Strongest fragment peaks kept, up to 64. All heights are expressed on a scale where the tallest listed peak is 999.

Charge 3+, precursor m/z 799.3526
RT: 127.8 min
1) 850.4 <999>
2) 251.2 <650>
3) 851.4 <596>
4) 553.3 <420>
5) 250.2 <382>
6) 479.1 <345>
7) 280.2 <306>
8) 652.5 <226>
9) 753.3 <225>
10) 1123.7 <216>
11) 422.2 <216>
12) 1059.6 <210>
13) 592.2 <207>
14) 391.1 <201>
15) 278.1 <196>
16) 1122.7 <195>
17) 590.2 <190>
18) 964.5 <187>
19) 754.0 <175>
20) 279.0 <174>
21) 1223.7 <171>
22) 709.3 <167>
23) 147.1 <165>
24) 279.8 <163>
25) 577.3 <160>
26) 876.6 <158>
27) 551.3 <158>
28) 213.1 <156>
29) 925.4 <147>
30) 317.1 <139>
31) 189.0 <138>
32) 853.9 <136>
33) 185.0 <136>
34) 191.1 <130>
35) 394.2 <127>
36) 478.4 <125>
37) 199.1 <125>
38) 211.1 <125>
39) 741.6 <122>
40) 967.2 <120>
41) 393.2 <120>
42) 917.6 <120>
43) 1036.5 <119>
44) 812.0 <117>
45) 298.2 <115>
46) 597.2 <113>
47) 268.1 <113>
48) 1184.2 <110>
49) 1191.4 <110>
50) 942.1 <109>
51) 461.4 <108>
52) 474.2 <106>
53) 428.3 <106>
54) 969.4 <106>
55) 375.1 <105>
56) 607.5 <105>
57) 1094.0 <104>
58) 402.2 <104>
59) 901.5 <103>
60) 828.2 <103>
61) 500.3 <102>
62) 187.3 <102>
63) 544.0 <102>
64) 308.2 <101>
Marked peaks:
147.1 y1
251.2 a2
393.2 y3
479.1 b4
553.3 y4
592.2 b5-H2O
652.5 y5
709.3 b6
753.3 y6
850.4 y7
851.4 y7 M+1
964.5 y8
1059.6 y19++
1122.7 y10
1223.7 y11
Leading candidate: N(deam)YLSMVGSC(cam)C(cam)TSANPTVC(cam)FVK
Match probability: 60%
Other possibilities: none found

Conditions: The sample was obtained from Mus musculus. Proteolytic enzyme: trypsin. Expect fragment mass errors of up to 0.5 m/z.